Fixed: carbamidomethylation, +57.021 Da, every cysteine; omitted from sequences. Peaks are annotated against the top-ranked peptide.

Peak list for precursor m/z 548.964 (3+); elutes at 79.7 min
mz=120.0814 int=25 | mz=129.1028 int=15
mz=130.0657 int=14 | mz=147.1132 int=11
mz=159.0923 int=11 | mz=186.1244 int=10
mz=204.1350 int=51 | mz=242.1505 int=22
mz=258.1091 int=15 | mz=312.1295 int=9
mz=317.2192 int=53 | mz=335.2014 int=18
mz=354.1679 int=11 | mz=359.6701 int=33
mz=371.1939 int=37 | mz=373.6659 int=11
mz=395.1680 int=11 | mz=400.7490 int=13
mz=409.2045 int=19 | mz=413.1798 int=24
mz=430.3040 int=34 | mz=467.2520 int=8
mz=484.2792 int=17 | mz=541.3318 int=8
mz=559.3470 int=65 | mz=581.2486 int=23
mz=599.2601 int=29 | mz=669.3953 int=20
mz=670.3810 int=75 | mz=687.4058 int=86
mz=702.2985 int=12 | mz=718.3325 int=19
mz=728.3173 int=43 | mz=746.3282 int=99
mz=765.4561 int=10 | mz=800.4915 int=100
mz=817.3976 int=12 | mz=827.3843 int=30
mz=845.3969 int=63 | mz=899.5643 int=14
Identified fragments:
ion	m/z
Imm-F	120.0814
y_1-H2O	129.1028
y_1	147.1132
Imm-W	159.0923
y_2-H2O	186.1244
y_2	204.1350
internal LQ	242.1505
internal QE	258.1091
b_3	312.1295
y_3	317.2192
y_6-H2O²⁺	335.2014
internal LQE	371.1939
b_6²⁺	373.6659
b_4-H2O	395.1680
y_7²⁺	400.7490
b_4	413.1798
y_4	430.3040
internal LQEI	484.2792
y_5-H2O	541.3318
y_5	559.3470
b_5-H2O	581.2486
b_5	599.2601
y_6-H2O	669.3953
y_6-NH3	670.3810
y_6	687.4058
a_6	718.3325
b_6-H2O	728.3173
b_6	746.3282
y_7	800.4915
a_7	817.3976
b_7-H2O	827.3843
b_7	845.3969
y_8	899.5643
Shortlist:
1) SSHTWFVLQEILGK: 99%
PTMs: none; Calculated monoisotopic mass: 1643.8671 Da; Bonds covered: 11 of 13; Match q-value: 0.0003; Precursor neutral mass: 1643.870 Da

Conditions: The proteins underwent trypsin digestion. How were the spectra acquired? On Q Exactive, using HCD.